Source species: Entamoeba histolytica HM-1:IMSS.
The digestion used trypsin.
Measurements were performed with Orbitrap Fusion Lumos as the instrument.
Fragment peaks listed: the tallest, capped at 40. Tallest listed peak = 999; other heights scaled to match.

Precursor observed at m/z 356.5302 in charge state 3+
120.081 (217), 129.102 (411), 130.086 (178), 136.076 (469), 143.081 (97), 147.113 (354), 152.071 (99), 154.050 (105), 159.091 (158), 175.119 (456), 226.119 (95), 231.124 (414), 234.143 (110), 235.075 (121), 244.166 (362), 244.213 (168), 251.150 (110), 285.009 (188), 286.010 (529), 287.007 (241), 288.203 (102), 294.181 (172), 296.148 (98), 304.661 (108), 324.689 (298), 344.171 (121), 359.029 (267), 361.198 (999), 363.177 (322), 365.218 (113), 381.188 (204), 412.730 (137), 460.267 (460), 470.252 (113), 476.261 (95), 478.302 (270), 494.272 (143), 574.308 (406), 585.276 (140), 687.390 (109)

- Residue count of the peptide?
  It has 8 residues.

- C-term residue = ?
  R (arginine).

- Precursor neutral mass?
  With 1.00728 as the proton mass, (m/z − 1.00728) × 3 = 1066.569 Da.

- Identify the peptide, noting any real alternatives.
  DKHLNVWR (0.99)

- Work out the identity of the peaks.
  159.091 is imm(W), 175.119 is y1, 226.119 is b2-H2O, 251.150 is internal-HL, 296.148 is b5-NH3++, 304.661 is b5++, 344.171 is y2-NH3, 361.198 is y2, 363.177 is b3-H2O, 381.188 is b3, 412.730 is y6++, 460.267 is y3, 476.261 is b4-H2O, 494.272 is b4, 574.308 is y4, 687.390 is y5